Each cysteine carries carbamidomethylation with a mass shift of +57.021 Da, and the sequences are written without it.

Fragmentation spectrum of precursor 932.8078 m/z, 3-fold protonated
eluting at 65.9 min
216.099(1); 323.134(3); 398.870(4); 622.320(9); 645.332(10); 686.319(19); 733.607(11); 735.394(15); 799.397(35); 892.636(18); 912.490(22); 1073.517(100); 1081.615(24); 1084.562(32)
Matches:
#1 TASQSAANTQIPAPSSSLATLISM(+15.99)FSAK: 0.60
Precursor neutral mass: 2795.402 Da
Matched peaks:
- int. SQ, 216.099
- y6-CH4SO, 622.320
- y6, 686.319
- y7, 799.397
- y8, 912.490
- b11, 1073.517
- y10, 1084.562

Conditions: Proteolysis was carried out with trypsin. Acquired on Q Exactive.